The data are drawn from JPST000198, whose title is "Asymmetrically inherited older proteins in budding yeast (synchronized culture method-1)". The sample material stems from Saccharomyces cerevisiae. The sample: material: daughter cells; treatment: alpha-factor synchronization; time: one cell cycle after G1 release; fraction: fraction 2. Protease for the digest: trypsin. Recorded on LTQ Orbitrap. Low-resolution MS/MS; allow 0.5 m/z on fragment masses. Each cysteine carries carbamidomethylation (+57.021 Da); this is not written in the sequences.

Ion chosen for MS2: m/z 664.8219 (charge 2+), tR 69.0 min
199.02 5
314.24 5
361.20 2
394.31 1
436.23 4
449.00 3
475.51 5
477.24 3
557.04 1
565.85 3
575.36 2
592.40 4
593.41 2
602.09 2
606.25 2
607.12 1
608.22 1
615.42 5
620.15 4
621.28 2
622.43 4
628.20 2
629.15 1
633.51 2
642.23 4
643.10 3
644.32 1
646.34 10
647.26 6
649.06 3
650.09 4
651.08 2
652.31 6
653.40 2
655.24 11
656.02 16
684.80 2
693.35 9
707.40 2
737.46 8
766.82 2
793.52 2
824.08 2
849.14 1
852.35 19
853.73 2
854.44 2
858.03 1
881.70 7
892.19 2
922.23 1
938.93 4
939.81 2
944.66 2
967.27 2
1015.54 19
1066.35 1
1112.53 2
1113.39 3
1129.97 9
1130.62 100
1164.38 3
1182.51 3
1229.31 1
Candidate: VVDYDDFNTLK
Estimated probability: 99%
Calculated monoisotopic mass: 1327.6296 Da
Precursor error: -0.3 ppm
Intensity explained: 59%
Bonds covered: 8 of 10
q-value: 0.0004
Protein's organism: Saccharomyces cerevisiae
Residues whose order the peaks leave open: N8-L10
Peak identities: 475.51 y4, 622.43 y5, 737.46 y6, 852.35 y7, 1015.54 y8, 1130.62 y9, 565.85 y9++, 615.42 y10++, 199.02 b2, 314.24 b3, 477.24 b4, 592.40 b5, 1182.51 b10, 1112.53 y9-H2O, 656.02 p-H2O++, 593.41 b5 isotope